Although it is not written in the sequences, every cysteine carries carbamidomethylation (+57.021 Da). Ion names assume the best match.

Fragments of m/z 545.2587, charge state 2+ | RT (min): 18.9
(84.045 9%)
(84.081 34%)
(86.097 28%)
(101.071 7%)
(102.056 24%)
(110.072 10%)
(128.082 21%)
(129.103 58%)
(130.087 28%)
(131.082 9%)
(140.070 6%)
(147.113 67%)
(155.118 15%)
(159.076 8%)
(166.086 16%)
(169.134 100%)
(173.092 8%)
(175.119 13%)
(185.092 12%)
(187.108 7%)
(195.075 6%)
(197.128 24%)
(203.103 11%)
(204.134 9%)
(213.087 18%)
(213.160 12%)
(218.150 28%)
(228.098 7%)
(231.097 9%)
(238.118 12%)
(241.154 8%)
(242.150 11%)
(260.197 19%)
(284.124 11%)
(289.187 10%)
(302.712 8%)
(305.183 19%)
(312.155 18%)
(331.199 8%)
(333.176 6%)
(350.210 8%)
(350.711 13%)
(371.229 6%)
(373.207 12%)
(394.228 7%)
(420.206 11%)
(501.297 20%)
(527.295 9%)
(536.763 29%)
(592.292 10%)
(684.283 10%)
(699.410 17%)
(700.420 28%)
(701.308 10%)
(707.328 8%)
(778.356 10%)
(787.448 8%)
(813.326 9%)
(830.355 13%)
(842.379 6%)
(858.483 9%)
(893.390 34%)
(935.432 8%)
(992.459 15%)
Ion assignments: 84.081 (imm. K-17) | 129.103 (y1-18) | 130.087 (y1-17) | 147.113 (y1) | 169.134 (a2) | 197.128 (b2) | 218.150 (y2) | 312.155 (b3) | 333.176 (y3) | 420.206 (y4) | 592.292 (y6) | 707.328 (y7) | 778.356 (y8) | 893.390 (y9) | 992.459 (y10)
Shortlist:
- PVDADTASDAK (prob. 0.99)
Modifications: none
Chemical formula: C44H72N12O20
Precursor error: +3.9 ppm
Intensity explained: 43%
Bond coverage: 9 of 10
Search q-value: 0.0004
Protein: 32 kDa GBP (lec-2, Q20684)
Position in protein: 29-39
Species: Caenorhabditis elegans
Precursor neutral mass: 1088.503 Da

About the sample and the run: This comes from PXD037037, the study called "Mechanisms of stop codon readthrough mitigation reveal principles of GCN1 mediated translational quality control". The study's record names Caenorhabditis elegans and Homo sapiens. The protease used was trypsin. Peptides were fragmented with HCD and the spectra were recorded on Q Exactive HF.